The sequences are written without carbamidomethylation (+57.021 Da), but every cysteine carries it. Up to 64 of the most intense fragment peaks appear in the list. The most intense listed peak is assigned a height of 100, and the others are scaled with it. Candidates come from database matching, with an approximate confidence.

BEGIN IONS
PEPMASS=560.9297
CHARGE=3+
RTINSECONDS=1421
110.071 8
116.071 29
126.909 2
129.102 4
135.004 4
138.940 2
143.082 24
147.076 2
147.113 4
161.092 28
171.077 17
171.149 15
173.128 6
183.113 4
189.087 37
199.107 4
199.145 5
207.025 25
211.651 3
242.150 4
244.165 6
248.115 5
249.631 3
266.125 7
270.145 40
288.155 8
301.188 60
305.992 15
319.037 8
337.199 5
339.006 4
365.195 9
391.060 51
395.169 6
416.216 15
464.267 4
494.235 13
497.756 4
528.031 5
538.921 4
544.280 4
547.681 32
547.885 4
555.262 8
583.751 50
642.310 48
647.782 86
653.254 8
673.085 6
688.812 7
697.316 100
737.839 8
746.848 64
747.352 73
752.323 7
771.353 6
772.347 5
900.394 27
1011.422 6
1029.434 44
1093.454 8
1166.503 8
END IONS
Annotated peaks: 147.113 is y(1)+ +K, 244.165 is y(2)+ +P, 301.188 is y(3)+ +G, 416.216 is y(4)+ +D, 642.310 is y(6)+ +PE, 771.353 is y(7)+ +E, 900.394 is y(8)+ +E, 1029.434 is y(9)+ +E, 1166.503 is y(10)+ +H, 583.751 is y(10)++, 647.782 is y(12)++ +GA, 697.316 is y(13)++ +V, 746.848 is y(14)++ +V, 189.087 is b(2)+ +ST, 288.155 is b(3)+ +V, 129.102 is y(1)-H2O+, 1011.422 is y(9)-H2O+, 737.839 is y(14)-H2O++, 171.077 is b(2)-H2O+, 270.145 is b(3)-H2O+, 161.092 is a(2)+, 171.149 is VV-CO internal, 199.145 is VV internal, 266.125 is GAH internal, 365.195 is VGAH internal, 395.169 is GAHE internal, 110.071 is Imm-H, 747.352 is y(14)++ 13C
Best candidate: STVVGAHEEEPEDGPK [0.99]
Mods: none; Theoretical neutral mass: 1679.7639 Da; Bonds covered: 12 of 15; From protein: Substance-P receptor (TACR1, P25103); Species: Homo sapiens; Order not fixed by the main ion series: S1-T2, G5-A6, P11-E12

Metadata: This sample is of Homo sapiens origin. Acquired with HCD fragmentation.